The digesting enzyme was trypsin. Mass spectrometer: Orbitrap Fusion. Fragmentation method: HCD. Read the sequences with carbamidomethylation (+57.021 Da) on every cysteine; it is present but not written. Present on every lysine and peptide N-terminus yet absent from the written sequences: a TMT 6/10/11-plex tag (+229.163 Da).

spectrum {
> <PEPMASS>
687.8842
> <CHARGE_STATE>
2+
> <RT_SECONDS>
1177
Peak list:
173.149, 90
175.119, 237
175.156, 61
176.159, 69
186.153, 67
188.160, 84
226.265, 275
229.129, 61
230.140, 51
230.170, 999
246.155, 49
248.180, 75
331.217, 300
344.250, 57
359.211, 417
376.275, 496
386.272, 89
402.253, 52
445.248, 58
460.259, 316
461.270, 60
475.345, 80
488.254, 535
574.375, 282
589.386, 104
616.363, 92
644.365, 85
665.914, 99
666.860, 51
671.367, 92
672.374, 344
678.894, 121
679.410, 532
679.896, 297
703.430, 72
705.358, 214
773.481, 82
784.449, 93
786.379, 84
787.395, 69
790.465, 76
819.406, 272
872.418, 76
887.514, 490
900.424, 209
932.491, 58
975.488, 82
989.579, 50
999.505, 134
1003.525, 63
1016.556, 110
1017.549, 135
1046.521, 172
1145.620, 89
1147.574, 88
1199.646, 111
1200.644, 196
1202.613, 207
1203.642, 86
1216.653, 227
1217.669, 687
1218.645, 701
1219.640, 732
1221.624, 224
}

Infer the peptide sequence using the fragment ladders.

A neutral mass of 1373.754 Da follows from the precursor at m/z 687.8842 with charge 2+.

The y-ion series, read from the C-terminus, with a start of 19.018 (water plus a proton):
y1 376.275: +357.257 = K(+229.16)
y2 475.345: +99.070 = V
y3 589.386: +114.041 = N
y4 703.430: +114.044 = N
y5 790.465: +87.035 = S
y6 887.514: +97.049 = P
y7 1016.556: +129.042 = E
Remainder from the last y ion to MH+: 358.21 = E with the terminal +229.16

In the b series, reading runs from the N-terminus and begins at a proton (1.007):
b1 359.211: +358.204 = E with the terminal +229.16
b2 488.254: +129.043 = E
b 786.379: +298.125 = an unread stretch
b 900.424: +114.045 = N
How far from the last b ion to MH+ minus water? 456.33 = tentatively K(+229.16) + V, order unknown

The spectrum is assigned to EEPSNNVK, calculated mass 1373.756 Da.

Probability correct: 99%
Fragment ions:
376.275	y1 +K
475.345	y2 +V
589.386	y3 +N
703.430	y4 +N
790.465	y5 +S
887.514	y6 +P
1016.556	y7 +E
359.211	b1 +E
488.254	b2 +E
786.379	b5 +PSN
900.424	b6 +N
331.217	a1
460.259	a2
230.170	intact tag